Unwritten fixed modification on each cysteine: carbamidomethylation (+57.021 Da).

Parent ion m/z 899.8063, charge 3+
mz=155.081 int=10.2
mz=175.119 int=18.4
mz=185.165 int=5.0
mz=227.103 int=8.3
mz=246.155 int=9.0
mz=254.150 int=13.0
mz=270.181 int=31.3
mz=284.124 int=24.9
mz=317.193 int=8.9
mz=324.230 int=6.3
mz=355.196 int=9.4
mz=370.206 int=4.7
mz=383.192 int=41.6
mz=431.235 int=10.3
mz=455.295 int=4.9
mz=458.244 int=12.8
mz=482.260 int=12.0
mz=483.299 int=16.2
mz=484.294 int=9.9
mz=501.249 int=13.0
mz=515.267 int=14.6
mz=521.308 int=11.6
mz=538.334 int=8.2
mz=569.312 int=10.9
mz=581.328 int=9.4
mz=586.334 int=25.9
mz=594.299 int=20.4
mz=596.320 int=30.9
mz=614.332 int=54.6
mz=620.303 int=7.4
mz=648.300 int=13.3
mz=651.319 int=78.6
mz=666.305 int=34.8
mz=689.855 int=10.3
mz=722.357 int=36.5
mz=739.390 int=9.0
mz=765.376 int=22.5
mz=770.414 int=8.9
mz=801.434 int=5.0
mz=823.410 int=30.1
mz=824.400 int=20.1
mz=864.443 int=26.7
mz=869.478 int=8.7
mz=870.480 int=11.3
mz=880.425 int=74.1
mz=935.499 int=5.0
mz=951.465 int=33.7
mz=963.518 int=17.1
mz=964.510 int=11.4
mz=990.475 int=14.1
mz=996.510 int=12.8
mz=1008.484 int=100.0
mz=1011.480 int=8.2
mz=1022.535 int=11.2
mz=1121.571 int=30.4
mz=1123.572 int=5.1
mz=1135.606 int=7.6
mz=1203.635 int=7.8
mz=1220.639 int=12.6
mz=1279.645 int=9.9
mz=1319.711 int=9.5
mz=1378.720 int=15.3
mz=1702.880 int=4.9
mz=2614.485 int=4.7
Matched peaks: internal PG 155.081; y1 175.119; internal EP 227.103; y2 246.155; internal GVP 254.150; b3 270.181; internal PAD 284.124; y3 317.193; internal PGVE 383.192; y4 431.235; b5 458.244; internal PADVV 482.260; b6 515.267; internal PADVVV 581.328; a7 586.334; y5 594.299; b7-H2O 596.320; b7 614.332; y6 651.319; y7 722.357; y8 823.410; y8 iso1 824.400; y9 880.425; y10 951.465; y11-H2O 990.475; b11 996.510; y11 1008.484; y12 1121.571; y13 1220.639; b14 1279.645; y14 1319.711
Leading candidate: GVLMGGVPGVEPADVVVIGAGTAGYNAAR
Confidence in the match: confident, 99%
Modified residues: none
Elemental formula: C118H193N33O37S
Error: +0.6 ppm
Cleavages seen: 20 of 28
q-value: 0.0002
Measured neutral mass: 2696.397 Da

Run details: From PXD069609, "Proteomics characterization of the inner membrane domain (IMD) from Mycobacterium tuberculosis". This sample is of Mycobacterium tuberculosis TBR27 origin. Sample details: material: inner membrane domain fraction; medium: Middlebrook 7H9 with OADC. Proteins were cut into peptides with trypsin. Instrument | Q Exactive.